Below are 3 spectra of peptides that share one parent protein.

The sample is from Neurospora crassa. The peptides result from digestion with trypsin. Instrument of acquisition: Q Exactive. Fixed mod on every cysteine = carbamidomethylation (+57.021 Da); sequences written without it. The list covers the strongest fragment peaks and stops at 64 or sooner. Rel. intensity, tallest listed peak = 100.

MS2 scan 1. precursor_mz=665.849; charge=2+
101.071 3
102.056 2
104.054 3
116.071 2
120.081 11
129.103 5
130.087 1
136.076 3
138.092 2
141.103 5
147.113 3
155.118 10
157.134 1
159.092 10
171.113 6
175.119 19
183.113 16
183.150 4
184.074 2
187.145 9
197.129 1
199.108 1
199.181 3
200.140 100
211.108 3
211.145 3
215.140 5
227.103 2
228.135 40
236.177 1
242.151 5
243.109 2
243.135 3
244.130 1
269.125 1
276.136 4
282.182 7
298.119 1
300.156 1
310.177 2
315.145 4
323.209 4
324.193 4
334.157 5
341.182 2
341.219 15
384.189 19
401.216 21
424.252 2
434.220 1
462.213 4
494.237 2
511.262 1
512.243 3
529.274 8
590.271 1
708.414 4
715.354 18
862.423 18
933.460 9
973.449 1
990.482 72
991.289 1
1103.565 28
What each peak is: 175.119 y1 +R; 401.216 y3 +PE; 529.274 y4 +Q; 715.354 y5 +W; 862.423 y6 +F; 933.460 y7 +A; 990.482 y8 +G; 1103.565 y9 +I; 228.135 b2 +NL; 341.219 b3 +I; 384.189 y3-NH3; 511.262 y4-H2O; 512.243 y4-NH3; 973.449 y8-NH3; 211.108 b2-NH3; 323.209 b3-H2O; 324.193 b3-NH3; 200.140 a2; 171.113 int(IG); 199.108 int(PE-CO); 227.103 int(PE); 242.151 int(IGA); 276.136 int(GAF); 315.145 int(WQ); 334.157 int(FW); 462.213 int(FWQ); 101.071 Imm-Q; 102.056 Imm-E; 120.081 Imm-F; 159.092 Imm-W
Top hit: NLIGAFWQPER (0.99)

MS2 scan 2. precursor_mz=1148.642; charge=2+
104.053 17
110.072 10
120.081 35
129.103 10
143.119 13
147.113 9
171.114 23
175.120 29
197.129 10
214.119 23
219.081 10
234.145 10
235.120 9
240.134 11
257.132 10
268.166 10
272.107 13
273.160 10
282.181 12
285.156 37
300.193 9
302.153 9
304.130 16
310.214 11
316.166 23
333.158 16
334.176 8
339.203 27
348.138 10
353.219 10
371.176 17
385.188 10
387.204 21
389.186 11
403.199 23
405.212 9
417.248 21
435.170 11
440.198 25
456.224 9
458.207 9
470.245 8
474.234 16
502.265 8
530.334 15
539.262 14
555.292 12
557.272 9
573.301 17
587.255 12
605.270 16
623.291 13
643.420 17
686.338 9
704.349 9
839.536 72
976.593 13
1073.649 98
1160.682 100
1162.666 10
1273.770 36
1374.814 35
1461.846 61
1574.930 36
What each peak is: 175.120 y1 +R; 417.248 y3 +LE; 530.334 y4 +I; 643.420 y5 +L; 839.536 y7 +PV; 976.593 y8 +H; 1073.649 y9 +P; 1160.682 y10 +S; 1273.770 y11 +I; 1374.814 y12 +T; 1461.846 y13 +S; 1574.930 y14 +L; 171.114 b2 +VA; 302.153 b3 +M; 389.186 b4 +S; 623.291 b6 +FS; 371.176 b4-H2O; 605.270 b6-H2O; 704.349 b7-H2O; 143.119 a2; 197.129 int(PV); 219.081 int(MS); 235.120 int(PH); 282.181 int(SVL-H2O); 300.193 int(SVL); 310.214 int(PVL); 316.166 int(FSV-H2O); 334.176 int(FSV); 104.053 Imm-M; 110.072 Imm-H; 120.081 Imm-F
Top hit: VAMSFSVLSTISPHPVLILER (0.99)

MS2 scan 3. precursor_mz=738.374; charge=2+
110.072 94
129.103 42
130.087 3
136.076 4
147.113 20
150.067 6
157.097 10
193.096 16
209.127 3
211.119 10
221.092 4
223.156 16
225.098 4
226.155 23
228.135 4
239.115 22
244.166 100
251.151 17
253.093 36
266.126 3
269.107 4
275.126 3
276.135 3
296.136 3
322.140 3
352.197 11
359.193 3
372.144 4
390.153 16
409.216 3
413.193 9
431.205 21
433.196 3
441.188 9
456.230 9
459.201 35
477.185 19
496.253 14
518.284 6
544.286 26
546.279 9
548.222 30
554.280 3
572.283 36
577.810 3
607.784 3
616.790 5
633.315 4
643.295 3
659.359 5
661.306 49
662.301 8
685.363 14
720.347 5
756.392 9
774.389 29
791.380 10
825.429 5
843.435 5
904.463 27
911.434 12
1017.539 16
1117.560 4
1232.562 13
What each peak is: 147.113 y1 +K; 244.166 y2 +P; 359.193 y3 +D; 496.253 y4 +H; 633.315 y5 +H; 720.347 y6 +S; 791.380 y7 +A; 904.463 y8 +I; 1017.539 y9 +I; 577.810 y10(2+) +H; 221.092 b2 +GY; 322.140 b3 +T; 459.201 b4 +H; 572.283 b5 +I; 685.363 b6 +I; 756.392 b7 +A; 843.435 b8 +S; 1117.560 b10 +HH; 1232.562 b11 +D; 616.790 b11(2+); 129.103 y1-H2O; 130.087 y1-NH3; 226.155 y2-H2O; 441.188 b4-H2O; 554.280 b5-H2O; 825.429 b8-H2O; 607.784 b11-H2O(2+); 193.096 a2; 431.205 a4; 544.286 a5; 211.119 int(TH-CO); 223.156 int(HI-CO); 225.098 int(SH); 239.115 int(TH); 251.151 int(HI); 253.093 int(HD); 275.126 int(HH); 296.136 int(ASH); 352.197 int(THI); 390.153 int(HHD); 433.196 int(ASHH); 477.185 int(SHHD); 110.072 Imm-H; 136.076 Imm-Y
Top hit: GYTHIIASHHDPK (0.99)

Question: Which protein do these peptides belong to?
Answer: Pentafunctional AROM polypeptide (aro-1, Q8X071).